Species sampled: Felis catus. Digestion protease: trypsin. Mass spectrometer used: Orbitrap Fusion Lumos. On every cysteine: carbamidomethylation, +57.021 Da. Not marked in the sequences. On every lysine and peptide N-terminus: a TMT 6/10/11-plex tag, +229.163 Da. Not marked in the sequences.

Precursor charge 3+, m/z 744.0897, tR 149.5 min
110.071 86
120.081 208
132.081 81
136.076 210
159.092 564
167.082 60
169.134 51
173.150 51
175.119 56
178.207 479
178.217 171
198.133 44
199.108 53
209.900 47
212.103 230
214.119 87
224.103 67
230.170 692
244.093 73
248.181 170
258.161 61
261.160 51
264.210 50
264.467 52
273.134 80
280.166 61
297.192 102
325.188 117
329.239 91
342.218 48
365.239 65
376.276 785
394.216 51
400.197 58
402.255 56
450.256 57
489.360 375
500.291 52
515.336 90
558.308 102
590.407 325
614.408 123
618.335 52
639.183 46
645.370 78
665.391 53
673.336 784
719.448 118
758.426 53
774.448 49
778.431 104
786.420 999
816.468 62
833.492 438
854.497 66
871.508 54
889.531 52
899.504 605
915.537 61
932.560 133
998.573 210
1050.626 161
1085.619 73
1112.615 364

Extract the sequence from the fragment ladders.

Precursor record: m/z 744.0897 | charge 3+ | neutral mass 2229.247 Da.

Reading from the C-terminal end, the y series starts at water plus a proton (19.018):
y1 376.276: +357.258 = K(+229.16)
y2 489.360: +113.084 = L/I
y3 590.407: +101.047 = T
y4 719.448: +129.041 = E
y5 833.492: +114.044 = N
y6 932.560: +99.068 = V
Last y -> MH+ (whole peptide): 1297.69 = an unread stretch

b series read N-terminus first; origin at a proton (1.007):
b1 329.239: +328.232 = V with the terminal +229.16
b3 558.308: +229.069 = maybe D + N; order not shown
b4 673.336: +115.028 = D
b5 786.420: +113.084 = L/I
b6 899.504: +113.084 = L/I
b7 998.573: +99.069 = V
b8 1112.615: +114.042 = N

Given the precursor mass, the b ion at 1112.615 and the y ion at 932.560 break bonds that are 186.09 apart: W

Putting the steps together: V[229.069]DLLVNWVNETLK. This is not a full sequence. L is written for L/I.

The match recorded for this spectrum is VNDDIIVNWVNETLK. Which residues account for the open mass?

229.069: ND, 229.070 by calculation
Total: 2229.241 Da calculated, 2229.247 Da from the precursor.

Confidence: 0.99
Explained peaks:
b5	786.420
y1	376.276
b4	673.336
whole tag	230.170
b6	899.504
imm. W	159.092
y5	833.492
y2	489.360
b8	1112.615
y3	590.407
b7	998.573
y6	932.560
y4	719.448
b3	558.308
b1	329.239
int. VN	214.119
int. NE	244.093
y5-NH3	816.468
y6-NH3	915.537
int. VNW	400.197
a6	871.508
a5	758.426